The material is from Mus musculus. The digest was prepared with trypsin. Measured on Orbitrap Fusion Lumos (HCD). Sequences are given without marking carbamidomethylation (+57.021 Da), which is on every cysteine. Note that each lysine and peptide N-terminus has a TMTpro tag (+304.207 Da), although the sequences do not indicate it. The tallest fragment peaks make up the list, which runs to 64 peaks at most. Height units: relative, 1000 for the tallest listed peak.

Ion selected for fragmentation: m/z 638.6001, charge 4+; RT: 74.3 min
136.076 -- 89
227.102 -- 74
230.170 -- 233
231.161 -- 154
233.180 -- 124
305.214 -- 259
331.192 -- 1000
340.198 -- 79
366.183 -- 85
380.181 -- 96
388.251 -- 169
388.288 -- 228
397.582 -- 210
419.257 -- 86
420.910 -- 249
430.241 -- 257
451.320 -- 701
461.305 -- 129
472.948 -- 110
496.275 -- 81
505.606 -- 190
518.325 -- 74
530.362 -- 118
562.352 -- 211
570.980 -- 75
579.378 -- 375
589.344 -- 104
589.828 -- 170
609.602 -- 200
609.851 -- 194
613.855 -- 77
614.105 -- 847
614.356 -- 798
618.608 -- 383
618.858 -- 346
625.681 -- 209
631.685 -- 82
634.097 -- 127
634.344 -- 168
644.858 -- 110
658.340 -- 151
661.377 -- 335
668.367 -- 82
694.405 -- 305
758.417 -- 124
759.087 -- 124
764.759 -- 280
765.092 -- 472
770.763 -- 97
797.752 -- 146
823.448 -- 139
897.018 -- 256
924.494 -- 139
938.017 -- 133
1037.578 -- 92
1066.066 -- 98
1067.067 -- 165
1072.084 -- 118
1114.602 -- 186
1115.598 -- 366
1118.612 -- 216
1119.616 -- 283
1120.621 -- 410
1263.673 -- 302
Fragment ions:
451.32,y1
579.38,y2
694.41,y3
823.45,y4
924.49,y5
1037.58,y6
1263.67,y8
897.02,y10 2+
231.16,b1 2+
380.18,b3 2+
644.86,b5 2+
430.24,b5 3+
505.61,b7 3+
658.34,b11 3+
562.35,y2-NH3
661.38,b3-H3PO4
331.19,b3-H3PO4 2+
938.02,b11-H3PO4 2+
614.11,precursor-H3PO4 4+
634.10,precursor-H2O 4+
634.34,precursor-NH3 4+
227.10,int(PE)
530.36,int(PK)
305.21,cleaved tag
614.36,precursor-H3PO4 4+ 13C
Best match: RMS(+79.97)PKPELTEDQK [99%]
Modified residues: phosphorylation on S3; Molecular formula: C89[13C]21H187N22[15N]6O35PS; Precursor mass error: +0.6 ppm; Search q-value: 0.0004